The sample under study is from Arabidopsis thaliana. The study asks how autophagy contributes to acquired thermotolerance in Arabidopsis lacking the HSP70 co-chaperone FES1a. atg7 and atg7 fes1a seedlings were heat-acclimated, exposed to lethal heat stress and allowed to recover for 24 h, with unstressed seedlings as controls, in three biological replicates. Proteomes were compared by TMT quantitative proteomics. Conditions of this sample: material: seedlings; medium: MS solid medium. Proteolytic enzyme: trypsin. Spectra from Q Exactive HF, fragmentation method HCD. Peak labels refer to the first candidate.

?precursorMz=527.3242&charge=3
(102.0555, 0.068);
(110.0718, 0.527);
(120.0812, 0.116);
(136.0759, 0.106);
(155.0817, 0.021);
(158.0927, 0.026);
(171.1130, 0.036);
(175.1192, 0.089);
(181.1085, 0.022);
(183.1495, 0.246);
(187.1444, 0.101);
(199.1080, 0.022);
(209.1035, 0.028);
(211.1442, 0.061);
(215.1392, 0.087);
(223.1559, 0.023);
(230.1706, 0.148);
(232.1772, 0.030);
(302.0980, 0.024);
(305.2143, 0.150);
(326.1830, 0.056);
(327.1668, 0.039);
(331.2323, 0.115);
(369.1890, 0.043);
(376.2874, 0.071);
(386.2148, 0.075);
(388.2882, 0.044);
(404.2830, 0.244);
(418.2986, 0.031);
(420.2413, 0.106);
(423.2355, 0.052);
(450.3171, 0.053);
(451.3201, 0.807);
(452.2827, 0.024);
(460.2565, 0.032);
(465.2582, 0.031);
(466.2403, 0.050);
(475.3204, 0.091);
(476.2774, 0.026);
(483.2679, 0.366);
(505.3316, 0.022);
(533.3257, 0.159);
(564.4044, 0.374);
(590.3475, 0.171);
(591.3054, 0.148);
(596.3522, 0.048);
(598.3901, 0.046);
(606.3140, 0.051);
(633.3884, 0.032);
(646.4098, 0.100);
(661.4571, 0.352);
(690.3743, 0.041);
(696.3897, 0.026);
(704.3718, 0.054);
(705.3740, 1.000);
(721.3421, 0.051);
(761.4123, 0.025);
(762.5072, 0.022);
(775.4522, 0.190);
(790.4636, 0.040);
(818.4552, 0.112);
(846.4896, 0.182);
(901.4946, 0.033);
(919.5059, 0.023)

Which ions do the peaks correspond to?
mz,ion
451.3201,y1 +K(tmtpro)
564.4044,y2 +L
661.4571,y3 +P
331.2323,y3^2
762.5072,y4 +T
404.2830,b1 +(tmtpro)-V
475.3204,b2 +A
590.3475,b3 +D
705.3740,b4 +D
818.4552,b5 +I
919.5059,b6 +T
901.4946,b6-H2O
376.2874,a1
790.4636,a5
171.1130,TP-CO internal
183.1495,PL-CO internal
187.1444,IT-CO internal
199.1080,TP internal
211.1442,PL internal
215.1392,IT internal
302.0980,ADD internal
305.2143,whole tag

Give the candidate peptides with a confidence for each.
(tmtpro)-VADDITPLK(tmtpro)
How sure: high, 99%